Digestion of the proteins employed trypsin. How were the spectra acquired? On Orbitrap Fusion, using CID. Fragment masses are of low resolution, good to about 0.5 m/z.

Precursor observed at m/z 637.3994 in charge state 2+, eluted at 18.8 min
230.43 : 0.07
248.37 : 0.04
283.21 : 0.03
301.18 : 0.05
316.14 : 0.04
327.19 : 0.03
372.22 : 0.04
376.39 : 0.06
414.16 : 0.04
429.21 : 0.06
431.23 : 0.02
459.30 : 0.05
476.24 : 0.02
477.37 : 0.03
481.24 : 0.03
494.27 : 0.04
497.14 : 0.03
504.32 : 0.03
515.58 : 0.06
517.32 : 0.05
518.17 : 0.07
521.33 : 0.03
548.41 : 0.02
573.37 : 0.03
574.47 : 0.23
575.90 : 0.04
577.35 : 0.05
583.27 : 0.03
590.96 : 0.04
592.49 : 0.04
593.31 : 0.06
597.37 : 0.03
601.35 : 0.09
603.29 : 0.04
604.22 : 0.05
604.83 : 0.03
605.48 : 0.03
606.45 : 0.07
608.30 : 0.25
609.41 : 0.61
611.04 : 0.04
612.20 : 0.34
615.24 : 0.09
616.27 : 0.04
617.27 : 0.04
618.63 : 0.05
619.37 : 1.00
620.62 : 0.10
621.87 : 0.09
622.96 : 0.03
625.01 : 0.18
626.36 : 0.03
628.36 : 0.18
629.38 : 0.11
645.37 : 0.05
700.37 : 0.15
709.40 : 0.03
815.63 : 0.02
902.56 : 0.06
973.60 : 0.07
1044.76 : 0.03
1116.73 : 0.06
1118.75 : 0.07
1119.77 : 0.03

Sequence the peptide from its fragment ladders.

Precursor (2+) at m/z 637.3994: neutral mass 1272.784 Da.

Here is the y series, read from the C-terminus and starting from water plus a proton (19.018):
y1 376.39: +357.37 = K(+229.16)
y2 477.37: +100.98 = T
y3 574.47: +97.10 = P
y4 645.37: +70.90 = A
y6 902.56: +257.19 = a gap (could be A + W, or C(+57.02) + P, or E + Q, or R + T, in either order)
y7 973.60: +71.04 = A
Interval from the last y ion to the full peptide (MH+): 300.19 = A with the terminal +229.16

With a proton (1.007) as the starting point, the b ladder from the N-terminus reads:
b1 301.18: +300.17 = A with the terminal +229.16
b2 372.22: +71.04 = A
b? 700.37: +328.15 = residues not identified by this step
From the last b ion to the whole peptide (MH+ - H2O): 555.41 = residues not identified by this step

Putting the steps together: [TMT6plex]-AA(257.19 Da)APTK[TMT6plex]. This is not a full sequence.

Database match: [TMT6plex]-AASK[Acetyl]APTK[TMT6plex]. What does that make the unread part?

- SK[Acetyl]: calculated 257.138, observed 257.19
Total: 1272.781 Da calculated, 1272.784 Da from the precursor.

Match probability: 99%
Ion assignments: 301.18 (b1) | 372.22 (b2) | 376.39 (y1) | 431.23 (a3) | 477.37 (y2) | 574.47 (y3) | 601.35 (a4) | 645.37 (y4) | 700.37 (b5) | 902.56 (y6) | 973.60 (y7)